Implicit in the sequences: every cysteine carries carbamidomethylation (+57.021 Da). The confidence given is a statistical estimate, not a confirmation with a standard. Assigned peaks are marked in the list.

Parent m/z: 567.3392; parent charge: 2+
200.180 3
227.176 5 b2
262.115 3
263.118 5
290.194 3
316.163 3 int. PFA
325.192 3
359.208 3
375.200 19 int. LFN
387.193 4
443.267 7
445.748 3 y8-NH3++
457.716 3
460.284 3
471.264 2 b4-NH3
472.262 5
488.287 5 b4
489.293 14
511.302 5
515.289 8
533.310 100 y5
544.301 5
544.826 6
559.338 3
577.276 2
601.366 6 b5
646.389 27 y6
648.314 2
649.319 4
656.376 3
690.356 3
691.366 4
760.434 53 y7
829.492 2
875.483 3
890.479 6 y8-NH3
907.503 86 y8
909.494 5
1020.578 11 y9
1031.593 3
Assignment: LLFNIPFAAK
Match probability: 0.99
Mods: none
Chemical formula: C57H88N12O12
Calculated monoisotopic mass: 1132.6645 Da
Precursor mass error: -0.5 ppm
Share of listed intensity explained: 74%
Bonds covered: 5 of 9
Protein: Adenylosuccinate lyase (SAMN05444388_102597, A0A1M5JLL9)
Protein's organism: Flavobacterium johnsoniae
Residues whose order the peaks leave open: P6-K10

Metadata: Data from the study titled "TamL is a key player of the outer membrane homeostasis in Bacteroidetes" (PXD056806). Source species: Flavobacterium johnsoniae. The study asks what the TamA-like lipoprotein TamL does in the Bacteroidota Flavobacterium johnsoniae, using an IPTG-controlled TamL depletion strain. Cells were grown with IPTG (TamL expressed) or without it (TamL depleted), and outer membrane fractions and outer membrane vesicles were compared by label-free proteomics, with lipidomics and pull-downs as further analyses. Sample conditions: medium: CYE medium. Proteolysis was carried out with trypsin. Acquisition was done on timsTOF Pro.